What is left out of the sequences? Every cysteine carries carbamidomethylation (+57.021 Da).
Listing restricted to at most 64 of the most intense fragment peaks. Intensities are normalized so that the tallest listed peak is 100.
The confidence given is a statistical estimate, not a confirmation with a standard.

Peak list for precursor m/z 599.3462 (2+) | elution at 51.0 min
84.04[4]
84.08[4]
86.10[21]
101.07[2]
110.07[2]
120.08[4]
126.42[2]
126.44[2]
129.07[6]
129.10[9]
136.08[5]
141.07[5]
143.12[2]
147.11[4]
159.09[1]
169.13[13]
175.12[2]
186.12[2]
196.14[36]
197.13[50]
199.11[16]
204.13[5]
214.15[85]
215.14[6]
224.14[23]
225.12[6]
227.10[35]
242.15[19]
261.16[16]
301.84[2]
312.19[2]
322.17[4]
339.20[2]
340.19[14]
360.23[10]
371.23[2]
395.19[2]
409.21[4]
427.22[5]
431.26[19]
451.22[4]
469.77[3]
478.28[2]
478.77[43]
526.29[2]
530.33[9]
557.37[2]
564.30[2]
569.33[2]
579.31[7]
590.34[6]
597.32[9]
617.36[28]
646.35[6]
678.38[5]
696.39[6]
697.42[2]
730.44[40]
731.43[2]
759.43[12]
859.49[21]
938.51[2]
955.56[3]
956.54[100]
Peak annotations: 147.11 y1 | 204.13 y2 | 431.26 y4 | 646.35 y7 | 759.43 y8 | 955.56 y10 | 478.28 y10 2+ | 340.19 b3 | 129.10 y1-H2O | 186.12 y2-H2O | 469.77 y10-NH3 2+ | 225.12 b2-H2O | 322.17 b3-H2O | 215.14 a2 | 312.19 a3 | 590.34 precursor-H2O 2+ | 84.04 immonium E-H2O | 84.08 immonium K-NH3 | 86.10 immonium L/I
Interpretation: EIPVLGTGNIGK
How sure: 90%
PTMs: none; Error: +1.1 ppm; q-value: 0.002; Protein match: Large ribosomal subunit protein mL50 (SMACR_03272, A0A8S9A2B6); Protein positions: 424-435; Protein's organism: Sordaria macrospora; Stretches of unproven order: E1-I2, G6-G8, N9-I10

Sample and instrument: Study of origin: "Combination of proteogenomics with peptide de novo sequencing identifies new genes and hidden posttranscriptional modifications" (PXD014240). The material is from Sordaria macrospora. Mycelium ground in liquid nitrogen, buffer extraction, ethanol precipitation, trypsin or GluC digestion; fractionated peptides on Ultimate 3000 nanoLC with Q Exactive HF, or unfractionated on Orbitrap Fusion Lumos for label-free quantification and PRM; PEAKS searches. Sample conditions: strain: R19027 (wild type); genotype: wild type; genome: PRJNA391581; material: mycelium; time: 7 days; medium: BMM liquid medium; method: trypsin digestion, pH 8. The digesting enzyme was trypsin.